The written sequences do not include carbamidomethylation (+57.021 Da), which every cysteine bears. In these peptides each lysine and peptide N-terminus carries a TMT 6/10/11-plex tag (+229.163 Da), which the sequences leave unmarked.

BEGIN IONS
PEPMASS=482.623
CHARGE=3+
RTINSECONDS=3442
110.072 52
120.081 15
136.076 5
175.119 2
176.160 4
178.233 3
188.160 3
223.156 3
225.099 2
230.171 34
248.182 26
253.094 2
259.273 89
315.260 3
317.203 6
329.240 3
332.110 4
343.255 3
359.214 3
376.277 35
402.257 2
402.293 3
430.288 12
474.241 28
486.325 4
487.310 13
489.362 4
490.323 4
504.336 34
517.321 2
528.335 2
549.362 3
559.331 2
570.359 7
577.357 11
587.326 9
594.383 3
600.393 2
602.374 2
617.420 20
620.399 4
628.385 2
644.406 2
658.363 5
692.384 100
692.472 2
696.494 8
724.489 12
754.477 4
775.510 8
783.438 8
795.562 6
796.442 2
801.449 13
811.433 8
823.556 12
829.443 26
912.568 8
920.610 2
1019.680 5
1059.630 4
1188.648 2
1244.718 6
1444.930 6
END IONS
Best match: SLFDHLQK
Certainty: firm
Share of listed intensity explained: 56%; Cleavages seen: 7 of 7; Taxon: Bacillus subtilis; Observed mass: 1444.847 Da; Residues the ladder does not order: none
Annotated peaks: 376.28 [y1], 504.34 [y2], 617.42 [y3], 754.48 [y4], 317.20 [b1], 430.29 [b2], 577.36 [b3], 692.38 [b4], 829.44 [b5], 486.33 [y2-H2O], 487.31 [y2-NH3], 600.39 [y3-NH3], 811.43 [b5-H2O], 402.29 [a2], 549.36 [a3], 801.45 [a5], 225.10 [int. DH-CO], 253.09 [int. DH], 110.07 [immonium H], 120.08 [immonium F], 230.17 [cleaved tag]

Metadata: Material from Bacillus subtilis PY79 was analysed. Sample details: strain: PY79; material: mature spores; extract: high pH reversed-phase peptide fraction; fraction: 6. Cleavage enzyme: trypsin. Measurements were performed with Orbitrap Fusion as the instrument.